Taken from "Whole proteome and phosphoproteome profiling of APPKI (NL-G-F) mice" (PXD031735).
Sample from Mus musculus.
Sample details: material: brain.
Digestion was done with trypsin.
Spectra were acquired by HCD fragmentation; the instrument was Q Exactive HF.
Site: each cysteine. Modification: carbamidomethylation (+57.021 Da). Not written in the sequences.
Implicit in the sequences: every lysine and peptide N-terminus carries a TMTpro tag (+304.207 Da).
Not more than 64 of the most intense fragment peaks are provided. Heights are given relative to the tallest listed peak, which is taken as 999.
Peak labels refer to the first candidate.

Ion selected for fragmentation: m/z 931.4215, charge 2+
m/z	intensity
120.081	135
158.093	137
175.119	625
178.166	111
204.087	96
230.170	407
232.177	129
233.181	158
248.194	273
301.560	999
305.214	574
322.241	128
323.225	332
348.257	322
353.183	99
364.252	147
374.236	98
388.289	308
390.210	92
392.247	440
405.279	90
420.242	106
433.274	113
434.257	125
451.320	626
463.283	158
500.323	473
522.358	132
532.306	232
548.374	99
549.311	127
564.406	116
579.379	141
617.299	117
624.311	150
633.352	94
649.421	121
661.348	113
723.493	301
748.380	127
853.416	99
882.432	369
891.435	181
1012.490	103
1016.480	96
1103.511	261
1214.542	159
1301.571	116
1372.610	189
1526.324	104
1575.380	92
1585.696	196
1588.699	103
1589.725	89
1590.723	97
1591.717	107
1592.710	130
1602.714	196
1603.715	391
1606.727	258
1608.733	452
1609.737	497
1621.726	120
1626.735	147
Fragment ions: 175.119 = y1; 390.210 = y3; 624.311 = y5; 853.416 = y7; 1016.480 = y8; 1103.511 = y9; 392.247 = b1; 463.283 = b2; 158.093 = y1-NH3; 1214.542 = y10-H2O; 1301.571 = y11-H3PO4; 1372.610 = y12-H3PO4; 532.306 = b3-H3PO4; 661.348 = b4-H3PO4; 748.380 = b5-H3PO4; 1012.490 = b7-H3PO4; 364.252 = a1; 882.432 = precursor-H3PO4^2; 120.081 = immonium F; 305.214 = cleaved tag
ID: SAS[+79.9663]ESYTQSFQSR (prob. 98%)
Precursor error: +3.7 ppm; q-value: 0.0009; Source protein: Phosphatidylinositol 4-kinase type 2-alpha (Pi4k2a, Q2TBE6); Location: 460-472; Organism: Mus musculus; Stretches of unproven order: S3-E4, T7-Q8, S9-F10, Q11-S12